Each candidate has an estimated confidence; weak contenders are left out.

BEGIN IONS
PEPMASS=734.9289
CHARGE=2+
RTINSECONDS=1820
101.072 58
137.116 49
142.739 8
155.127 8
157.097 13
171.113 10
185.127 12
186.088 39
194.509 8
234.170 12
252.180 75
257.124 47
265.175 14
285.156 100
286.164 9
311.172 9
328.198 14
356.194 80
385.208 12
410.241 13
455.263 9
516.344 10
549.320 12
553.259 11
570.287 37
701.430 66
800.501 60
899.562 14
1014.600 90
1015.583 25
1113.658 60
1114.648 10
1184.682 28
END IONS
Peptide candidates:
* VGQAVDVVGQAGK(+8)PK(+8) (99%)
PTMs: a heavy SILAC label on K13 and a heavy SILAC label on K15
Formula: C51[13C]12H109N15[15N]4O20
Theoretical neutral mass: 1467.8380 Da
Error: +3.6 ppm
Intensity explained: 87%
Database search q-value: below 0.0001
Source protein: 26S proteasome non-ATPase regulatory subunit 2 (PSMD2, Q13200)
Residues whose order the peaks leave open: V1-G2, G9-Q10, A11-K13
Identified fragments: 101.072 imm(Q) | 137.116 y1-H2O | 155.127 y1 | 157.097 b2 | 171.113 int AV | 186.088 int GQ | 234.170 y2-H2O | 252.180 y2 | 257.124 int GQA | 265.175 int AGK(+8) | 285.156 b3 | 328.198 a4 | 356.194 b4 | 385.208 int AVDV | 455.263 b5 | 516.344 y5 | 553.259 b6-NH3 | 570.287 b6 | 701.430 y7 | 800.501 y8 | 899.562 y9 | 1014.600 y10 | 1113.658 y11

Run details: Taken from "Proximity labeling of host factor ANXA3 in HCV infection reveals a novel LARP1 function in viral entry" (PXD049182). The sample: organism: Homo sapiens; hepatitis C virus; strain: Huh7.5; material: cell lysate streptavidin pull-down; extract: biotinylated proteins, streptavidin enrichment, in-gel trypsin digest. Digestion: trypsin. Instrument used: Q Exactive. Fragmentation used: HCD.